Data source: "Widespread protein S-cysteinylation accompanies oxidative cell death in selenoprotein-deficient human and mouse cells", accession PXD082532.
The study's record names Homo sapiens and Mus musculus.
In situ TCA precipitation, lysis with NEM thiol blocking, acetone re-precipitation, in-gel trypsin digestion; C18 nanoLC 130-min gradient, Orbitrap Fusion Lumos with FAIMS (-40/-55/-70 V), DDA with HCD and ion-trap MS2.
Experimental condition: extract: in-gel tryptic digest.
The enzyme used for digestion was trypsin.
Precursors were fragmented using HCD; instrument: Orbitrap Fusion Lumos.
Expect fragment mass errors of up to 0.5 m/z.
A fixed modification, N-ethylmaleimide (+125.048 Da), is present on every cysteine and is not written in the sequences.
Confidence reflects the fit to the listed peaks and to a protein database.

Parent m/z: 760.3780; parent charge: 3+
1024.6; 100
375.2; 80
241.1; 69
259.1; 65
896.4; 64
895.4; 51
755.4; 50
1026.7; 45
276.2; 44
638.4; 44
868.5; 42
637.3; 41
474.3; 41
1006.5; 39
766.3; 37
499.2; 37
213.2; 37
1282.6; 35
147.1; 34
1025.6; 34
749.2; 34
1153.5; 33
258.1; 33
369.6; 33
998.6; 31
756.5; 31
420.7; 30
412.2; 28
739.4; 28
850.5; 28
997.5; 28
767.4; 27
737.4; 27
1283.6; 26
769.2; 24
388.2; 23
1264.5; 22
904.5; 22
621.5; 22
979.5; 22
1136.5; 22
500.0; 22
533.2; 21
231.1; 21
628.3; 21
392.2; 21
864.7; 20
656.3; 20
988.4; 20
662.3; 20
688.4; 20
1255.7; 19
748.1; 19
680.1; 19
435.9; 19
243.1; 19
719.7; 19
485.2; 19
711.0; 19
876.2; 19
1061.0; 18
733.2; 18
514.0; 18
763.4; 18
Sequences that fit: not identified
Measured neutral mass: 2278.112 Da